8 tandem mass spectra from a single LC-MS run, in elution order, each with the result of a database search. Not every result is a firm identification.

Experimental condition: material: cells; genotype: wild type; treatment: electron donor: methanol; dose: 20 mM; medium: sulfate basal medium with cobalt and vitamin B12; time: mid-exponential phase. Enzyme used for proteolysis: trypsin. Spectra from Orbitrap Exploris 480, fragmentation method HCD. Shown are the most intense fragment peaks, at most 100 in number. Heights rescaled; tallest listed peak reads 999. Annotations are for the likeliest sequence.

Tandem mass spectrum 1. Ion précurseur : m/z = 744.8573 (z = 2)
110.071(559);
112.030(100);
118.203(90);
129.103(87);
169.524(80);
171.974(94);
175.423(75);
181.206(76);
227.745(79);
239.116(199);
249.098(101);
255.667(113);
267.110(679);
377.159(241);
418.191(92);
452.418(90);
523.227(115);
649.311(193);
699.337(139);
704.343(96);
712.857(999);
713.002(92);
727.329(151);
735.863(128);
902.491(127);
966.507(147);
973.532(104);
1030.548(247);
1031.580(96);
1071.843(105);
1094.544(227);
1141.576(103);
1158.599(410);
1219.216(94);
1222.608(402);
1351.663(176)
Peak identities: 649.31 y6, 1094.54 y11, 1222.61 y12 +Q, 1351.66 y13 +E, 267.11 b2 +HE, 523.23 b5 +QGA, 902.49 y9-CH4SO, 973.53 y10-CH4SO, 1030.55 y11-CH4SO, 1158.60 y12-CH4SO, 249.10 b2-H2O, 377.16 b3-H2O, 239.12 a2, 712.86 p-CH4SO++, 110.07 immonium H
Peptide candidates:
1. HEQGAGFIAQGM[Oxidation]AR [0.90]
Error: +4.1 ppm
Order not shown by the fragments: G4-A5, G6-I8, A9-R14

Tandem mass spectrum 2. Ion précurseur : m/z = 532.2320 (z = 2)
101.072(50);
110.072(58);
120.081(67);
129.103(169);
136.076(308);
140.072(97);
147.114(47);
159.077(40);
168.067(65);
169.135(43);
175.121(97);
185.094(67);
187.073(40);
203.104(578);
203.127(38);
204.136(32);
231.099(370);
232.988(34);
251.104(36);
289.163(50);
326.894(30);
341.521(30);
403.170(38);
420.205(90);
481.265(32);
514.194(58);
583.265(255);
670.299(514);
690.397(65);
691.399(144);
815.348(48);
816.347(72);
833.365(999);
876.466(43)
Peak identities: 175.12 y1 +R, 289.16 y2 +N, 420.21 y3 +M, 583.27 y4 +Y, 670.30 y5 +S, 833.37 y6 +Y, 231.10 b2 +TE, 815.35 y6-H2O, 816.35 y6-NH3, 203.10 a2, 251.10 internal YS, 136.08 immonium Y
Peptide candidates:
1. TEYSYMNR [0.99]
Error: +5.1 ppm
Order not shown by the fragments: T1-E2

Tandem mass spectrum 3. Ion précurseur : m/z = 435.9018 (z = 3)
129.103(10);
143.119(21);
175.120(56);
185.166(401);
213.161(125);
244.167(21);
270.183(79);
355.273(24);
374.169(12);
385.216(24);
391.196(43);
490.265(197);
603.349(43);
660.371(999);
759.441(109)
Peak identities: 129.10 y1-H2O
Peptide candidates:
1. TRETLNEIMAK [0.60]
Further peaks fit a co-eluting peptide: LVGIVTDR/2 at m/z 436.77, with 175.12 y1, 213.16 b2, 270.18 b3, 391.20 y3, 490.27 y4, 603.35 y5, 660.37 y6, 759.44 y7

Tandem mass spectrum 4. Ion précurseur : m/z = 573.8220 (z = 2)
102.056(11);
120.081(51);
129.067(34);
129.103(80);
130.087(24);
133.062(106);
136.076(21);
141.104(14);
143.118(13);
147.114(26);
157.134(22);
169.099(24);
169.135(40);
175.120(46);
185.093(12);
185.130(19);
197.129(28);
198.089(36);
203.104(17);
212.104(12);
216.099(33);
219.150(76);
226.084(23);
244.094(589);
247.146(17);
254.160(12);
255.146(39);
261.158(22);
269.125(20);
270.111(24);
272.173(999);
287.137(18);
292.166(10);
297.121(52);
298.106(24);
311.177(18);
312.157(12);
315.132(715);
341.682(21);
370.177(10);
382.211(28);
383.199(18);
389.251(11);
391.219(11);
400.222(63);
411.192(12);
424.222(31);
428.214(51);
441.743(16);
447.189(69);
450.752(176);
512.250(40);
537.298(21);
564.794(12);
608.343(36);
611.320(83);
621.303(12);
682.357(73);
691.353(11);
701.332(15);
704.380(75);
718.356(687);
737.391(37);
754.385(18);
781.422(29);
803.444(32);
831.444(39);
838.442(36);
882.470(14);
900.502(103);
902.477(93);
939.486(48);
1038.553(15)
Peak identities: 147.11 y1 +K, 389.25 y3 +NK, 704.38 y5 +WE, 803.44 y6 +V, 900.50 y7 +P, 450.75 y7++, 247.15 b2 +FV, 129.10 y1-H2O, 130.09 y1-NH3, 441.74 y7-H2O++, 219.15 a2, 102.06 immonium E, 120.08 immonium F
Peptide candidates:
1. FVPVWENKK [0.90]
Error: +5.3 ppm
Order not shown by the fragments: F1-V2, W5-E6, N7-K8
Further peaks fit a co-eluting peptide: DGKPNVAVTTEALYNK/3 at m/z 573.97, with 261.16 y2, 424.22 y3, 512.25 b5, 608.34 y5, 611.32 b6, 682.36 b7, 737.39 y6, 781.42 b8, 838.44 y7, 882.47 b9, 939.49 y8, 1038.55 y9

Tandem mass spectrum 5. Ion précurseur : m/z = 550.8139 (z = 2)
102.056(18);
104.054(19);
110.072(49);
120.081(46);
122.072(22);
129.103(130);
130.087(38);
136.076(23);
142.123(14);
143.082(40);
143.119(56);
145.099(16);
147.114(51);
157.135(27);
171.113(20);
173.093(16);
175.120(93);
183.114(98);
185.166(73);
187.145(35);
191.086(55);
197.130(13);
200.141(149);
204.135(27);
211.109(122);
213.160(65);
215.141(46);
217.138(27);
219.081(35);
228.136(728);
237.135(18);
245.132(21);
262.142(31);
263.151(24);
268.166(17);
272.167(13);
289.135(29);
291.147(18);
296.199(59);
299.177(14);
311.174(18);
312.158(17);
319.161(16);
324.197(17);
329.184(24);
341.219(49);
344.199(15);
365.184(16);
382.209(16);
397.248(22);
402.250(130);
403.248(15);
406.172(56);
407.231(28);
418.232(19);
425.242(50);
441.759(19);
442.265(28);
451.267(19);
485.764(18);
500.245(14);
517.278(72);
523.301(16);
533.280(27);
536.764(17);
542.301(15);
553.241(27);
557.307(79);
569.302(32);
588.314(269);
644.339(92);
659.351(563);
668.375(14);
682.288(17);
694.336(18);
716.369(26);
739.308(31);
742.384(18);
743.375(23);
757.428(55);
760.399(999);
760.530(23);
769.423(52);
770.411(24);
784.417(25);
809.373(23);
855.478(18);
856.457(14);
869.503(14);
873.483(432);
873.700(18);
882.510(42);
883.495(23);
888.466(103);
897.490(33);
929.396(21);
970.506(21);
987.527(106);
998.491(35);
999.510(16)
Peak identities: 175.12 y1 +R, 402.25 y3 +NL, 517.28 y4 +D, 588.31 y5 +A, 659.35 y6 +A, 760.40 y7 +T, 873.48 y8 +I, 987.53 y9 +N, 228.14 b2 +LN, 341.22 b3 +I, 442.27 b4 +T, 500.25 y4-NH3, 742.38 y7-H2O, 743.38 y7-NH3, 855.48 y8-H2O, 856.46 y8-NH3, 970.51 y9-NH3, 211.11 b2-NH3, 324.20 b3-NH3, 425.24 b4-NH3, 200.14 a2, 542.30 p-NH3++, 143.08 internal AA, 145.10 internal TA-CO, 173.09 internal TA, 187.15 internal IT-CO, 197.13 internal IT-H2O, 215.14 internal IT, 311.17 internal NIT-H2O, 329.18 internal NIT
Peptide candidates:
1. LNITAADNLR [0.90]
Error: +13.3 ppm
Order not shown by the fragments: N8-L9
Further peaks fit a co-eluting peptide: SMLTVHIDGK/2 at m/z 550.80, with 147.11 y1, 204.14 y2, 219.08 b2, 319.16 y3, 668.38 y6, 769.42 y7, 882.51 y8

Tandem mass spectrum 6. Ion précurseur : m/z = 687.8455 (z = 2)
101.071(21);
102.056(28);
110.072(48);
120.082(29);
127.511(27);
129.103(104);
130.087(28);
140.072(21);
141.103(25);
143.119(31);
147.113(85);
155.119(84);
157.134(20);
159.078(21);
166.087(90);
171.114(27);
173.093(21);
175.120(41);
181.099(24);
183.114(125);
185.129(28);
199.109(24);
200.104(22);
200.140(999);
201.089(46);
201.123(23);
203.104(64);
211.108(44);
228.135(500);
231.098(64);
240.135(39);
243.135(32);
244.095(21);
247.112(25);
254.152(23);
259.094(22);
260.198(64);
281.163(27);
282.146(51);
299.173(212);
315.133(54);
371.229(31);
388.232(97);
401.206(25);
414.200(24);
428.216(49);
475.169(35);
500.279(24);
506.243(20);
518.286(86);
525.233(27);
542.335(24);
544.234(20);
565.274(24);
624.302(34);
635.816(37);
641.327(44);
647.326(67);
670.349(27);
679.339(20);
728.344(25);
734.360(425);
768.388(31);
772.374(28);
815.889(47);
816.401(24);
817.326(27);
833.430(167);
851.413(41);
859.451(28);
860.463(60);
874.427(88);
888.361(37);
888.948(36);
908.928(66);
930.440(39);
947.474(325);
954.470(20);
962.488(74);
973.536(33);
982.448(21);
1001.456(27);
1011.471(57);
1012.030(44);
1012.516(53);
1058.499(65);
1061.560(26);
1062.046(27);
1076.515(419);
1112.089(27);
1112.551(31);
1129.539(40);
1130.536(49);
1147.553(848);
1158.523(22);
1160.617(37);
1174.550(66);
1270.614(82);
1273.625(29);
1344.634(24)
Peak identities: 147.11 y1 +K, 260.20 y2 +L, 518.29 y4 +EE, 647.33 y5 +E, 734.36 y6 +S, 833.43 y7 +V, 947.47 y8 +N, 1076.52 y9 +E, 1147.55 y10 +A, 228.14 b2 +NL, 299.17 b3 +A, 428.22 b4 +E, 641.33 b6 +NV, 129.10 y1-H2O, 130.09 y1-NH3, 371.23 y3-H2O, 816.40 y7-NH3, 930.44 y8-NH3, 1058.50 y9-H2O, 1129.54 y10-H2O, 1130.54 y10-NH3, 565.27 y10-H2O++, 211.11 b2-NH3, 281.16 b3-H2O, 282.15 b3-NH3, 525.23 b5-NH3, 624.30 b6-NH3, 200.14 a2, 157.13 internal LA-CO, 173.09 internal AE-CO, 185.13 internal LA, 201.09 internal AE, 231.10 internal EE-CO, 243.14 internal EL, 244.10 internal EN, 259.09 internal EE, 315.13 internal AEN, 414.20 internal AENV, 475.17 internal SEEE, 102.06 immonium E
Peptide candidates:
1. NLAENVSEEELK [0.99]
Error: +6.5 ppm
Order not shown by the fragments: N1-L2

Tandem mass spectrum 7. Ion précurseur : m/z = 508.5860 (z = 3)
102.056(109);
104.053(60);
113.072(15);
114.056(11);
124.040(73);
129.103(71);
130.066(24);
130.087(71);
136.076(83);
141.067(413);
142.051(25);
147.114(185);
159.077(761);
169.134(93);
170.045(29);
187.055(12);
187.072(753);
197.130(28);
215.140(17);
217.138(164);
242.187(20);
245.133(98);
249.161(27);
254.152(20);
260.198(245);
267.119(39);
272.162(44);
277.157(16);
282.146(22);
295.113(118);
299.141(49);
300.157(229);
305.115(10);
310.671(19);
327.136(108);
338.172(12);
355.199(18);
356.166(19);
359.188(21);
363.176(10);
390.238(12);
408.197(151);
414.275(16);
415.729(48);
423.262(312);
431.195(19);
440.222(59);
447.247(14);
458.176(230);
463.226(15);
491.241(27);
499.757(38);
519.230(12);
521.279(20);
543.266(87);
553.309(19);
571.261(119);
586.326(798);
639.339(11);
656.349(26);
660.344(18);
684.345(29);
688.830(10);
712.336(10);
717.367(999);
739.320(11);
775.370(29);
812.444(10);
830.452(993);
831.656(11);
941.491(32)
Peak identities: 147.11 y1 +K, 414.28 y4 +LGP, 660.34 y6 +MD, 775.37 y7 +D, 159.08 b2 +TG, 129.10 y1-H2O, 130.09 y1-NH3, 141.07 b2-H2O, 104.05 immonium M
Peptide candidates:
1. TGRFWTDMDLGPK [0.90]
Error: +8.1 ppm
Order not shown by the fragments: T1-G2, R3-T6, M8-D9, L10-P12
Further peaks fit a co-eluting peptide: GELMYYLK/2 at m/z 508.76, with 187.07 b2, 260.20 y2, 300.16 b3, 423.26 y3, 586.33 y4, 717.37 y5, 830.45 y6

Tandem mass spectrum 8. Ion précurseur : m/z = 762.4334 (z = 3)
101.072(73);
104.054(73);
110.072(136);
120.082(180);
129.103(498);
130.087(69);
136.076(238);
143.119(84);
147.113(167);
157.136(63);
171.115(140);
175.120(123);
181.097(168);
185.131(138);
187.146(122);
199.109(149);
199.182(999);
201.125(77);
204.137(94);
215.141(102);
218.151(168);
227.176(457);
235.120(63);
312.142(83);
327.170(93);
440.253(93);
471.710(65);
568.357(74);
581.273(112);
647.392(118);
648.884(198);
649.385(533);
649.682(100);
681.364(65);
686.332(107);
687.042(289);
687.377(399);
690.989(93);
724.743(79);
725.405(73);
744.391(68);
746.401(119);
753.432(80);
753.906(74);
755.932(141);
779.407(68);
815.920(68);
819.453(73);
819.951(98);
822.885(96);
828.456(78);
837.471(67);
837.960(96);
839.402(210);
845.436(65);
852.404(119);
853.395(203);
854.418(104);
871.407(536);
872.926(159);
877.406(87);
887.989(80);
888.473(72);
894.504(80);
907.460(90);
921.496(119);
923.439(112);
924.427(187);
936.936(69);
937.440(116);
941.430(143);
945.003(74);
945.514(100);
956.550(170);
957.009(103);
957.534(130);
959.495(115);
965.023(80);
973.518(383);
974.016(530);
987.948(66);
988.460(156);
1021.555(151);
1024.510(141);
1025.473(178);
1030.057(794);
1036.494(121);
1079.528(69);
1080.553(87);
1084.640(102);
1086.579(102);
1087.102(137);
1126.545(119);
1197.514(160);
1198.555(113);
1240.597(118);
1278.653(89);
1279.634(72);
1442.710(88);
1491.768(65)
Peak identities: 147.11 y1 +K, 218.15 y2 +A, 828.46 y8, 755.93 y13++, 837.47 y14++ +Y, 887.99 y15++ +T, 945.00 y16++ +N, 973.52 y17++ +G, 1030.06 y18++ +L, 687.04 y18+++, 227.18 b2 +II, 129.10 y1-H2O, 130.09 y1-NH3, 201.13 y2-NH3, 1021.56 y18-NH3++, 199.18 a2, 110.07 immonium H, 136.08 immonium Y, 687.38 y18+++ isotope, 974.02 y17++ isotope
Peptide candidates:
1. IILGNTYHLYLRPGDELVAK [0.99]
Error: +8.9 ppm
Order not shown by the fragments: H8-R12, P13-V18